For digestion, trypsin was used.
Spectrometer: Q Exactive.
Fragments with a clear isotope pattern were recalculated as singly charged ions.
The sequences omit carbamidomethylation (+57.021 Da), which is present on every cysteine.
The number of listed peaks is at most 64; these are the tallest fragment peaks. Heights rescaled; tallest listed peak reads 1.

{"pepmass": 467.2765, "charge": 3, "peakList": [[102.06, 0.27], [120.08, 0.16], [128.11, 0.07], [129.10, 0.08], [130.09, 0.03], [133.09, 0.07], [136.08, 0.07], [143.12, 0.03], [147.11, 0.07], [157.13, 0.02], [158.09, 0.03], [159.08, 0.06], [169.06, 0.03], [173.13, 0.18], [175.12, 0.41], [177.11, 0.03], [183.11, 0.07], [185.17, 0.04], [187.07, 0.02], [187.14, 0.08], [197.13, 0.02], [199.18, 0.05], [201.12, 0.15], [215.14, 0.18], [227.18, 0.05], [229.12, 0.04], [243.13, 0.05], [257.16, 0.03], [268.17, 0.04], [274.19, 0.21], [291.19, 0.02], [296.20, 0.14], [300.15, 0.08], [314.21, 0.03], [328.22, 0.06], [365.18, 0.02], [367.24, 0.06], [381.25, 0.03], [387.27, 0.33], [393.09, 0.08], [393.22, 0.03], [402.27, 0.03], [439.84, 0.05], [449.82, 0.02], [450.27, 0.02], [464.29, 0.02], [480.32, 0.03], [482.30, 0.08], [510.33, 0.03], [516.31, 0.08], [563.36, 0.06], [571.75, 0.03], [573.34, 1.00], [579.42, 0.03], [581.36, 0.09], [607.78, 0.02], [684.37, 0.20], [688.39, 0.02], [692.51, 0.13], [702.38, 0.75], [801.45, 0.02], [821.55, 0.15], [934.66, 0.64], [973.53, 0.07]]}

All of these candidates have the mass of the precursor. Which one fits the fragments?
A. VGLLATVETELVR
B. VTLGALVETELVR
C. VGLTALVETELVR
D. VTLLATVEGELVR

VTLLATVEGELVR, listed as D. For the b and y ions, the match counts are 4 for A, 6 for B, 4 for C and 10 for D.

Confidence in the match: 0.99
Peak assignments: 175.12 y1+; 274.19 y2+; 387.27 y3+; 516.31 y4+; 573.34 y5+; 702.38 y6+; 801.45 y7+; 973.53 y9+; 201.12 b2+; 314.21 b3+; 158.09 y1-NH3+; 257.16 y2-NH3+; 684.37 y6-H2O+; 183.11 b2-H2O+; 296.20 b3-H2O+; 480.32 b5-H2O+; 581.36 b6-H2O+; 173.13 a2+; 159.08 internal EG-CO; 169.06 internal EG-H2O; 187.07 internal EG; 187.14 internal TL-CO; 197.13 internal TL-H2O; 199.18 internal LL-CO; 215.14 internal TL; 227.18 internal LL; 229.12 internal VE; 243.13 internal EL; 300.15 internal GEL; 328.22 internal TLL; 102.06 immonium E